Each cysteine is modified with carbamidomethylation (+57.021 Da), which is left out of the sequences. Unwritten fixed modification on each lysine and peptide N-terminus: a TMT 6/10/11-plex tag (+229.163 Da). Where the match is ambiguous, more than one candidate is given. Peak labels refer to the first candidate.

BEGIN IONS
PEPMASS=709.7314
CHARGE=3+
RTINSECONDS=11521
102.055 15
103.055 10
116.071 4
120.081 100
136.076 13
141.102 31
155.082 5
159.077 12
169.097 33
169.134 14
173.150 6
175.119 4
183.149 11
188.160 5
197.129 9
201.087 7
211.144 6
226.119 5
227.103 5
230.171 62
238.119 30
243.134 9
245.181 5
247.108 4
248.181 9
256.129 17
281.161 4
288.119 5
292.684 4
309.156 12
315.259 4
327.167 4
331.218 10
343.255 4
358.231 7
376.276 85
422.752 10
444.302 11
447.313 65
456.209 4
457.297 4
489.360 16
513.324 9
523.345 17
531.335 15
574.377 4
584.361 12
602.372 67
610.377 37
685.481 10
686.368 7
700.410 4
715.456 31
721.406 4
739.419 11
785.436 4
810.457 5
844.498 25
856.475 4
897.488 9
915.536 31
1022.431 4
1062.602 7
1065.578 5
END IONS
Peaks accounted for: {"102.055": "imm E", "120.081": "imm F", "136.076": "imm Y", "141.102": "int PA-CO", "159.077": "int SA", "169.097": "int PA", "201.087": "int EA", "230.171": "tag ion", "238.119": "int PAS-H2O", "243.134": "int LE", "256.129": "int PAS", "288.119": "int SAE", "327.167": "int PASA", "331.218": "b1", "376.276": "y1", "444.302": "b2", "447.313": "y2", "456.209": "int PASAE", "513.324": "b3-H2O", "531.335": "b3", "574.377": "a4", "584.361": "b4-H2O", "602.372": "b4", "610.377": "y3", "715.456": "b5", "721.406": "y4-H2O", "739.419": "y4", "810.457": "y5", "844.498": "b6", "897.488": "y6", "915.536": "b7", "1062.602": "b8", "1065.578": "y8"}
Suggested sequence: TLSALEAFPASAEYAK (0.99)
Calculated monoisotopic mass: 2126.1665 Da | Precursor error: +2.7 ppm | Backbone bonds with an ion: 14 of 15 | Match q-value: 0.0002 | Measured neutral mass: 2126.172 Da | Residues whose order the peaks leave open: P9-A10

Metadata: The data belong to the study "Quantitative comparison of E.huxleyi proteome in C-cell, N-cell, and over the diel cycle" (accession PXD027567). Material from Emiliania huxleyi was analysed. Enzyme: trypsin. Instrument used: Q Exactive HF. Fragmentation used: HCD.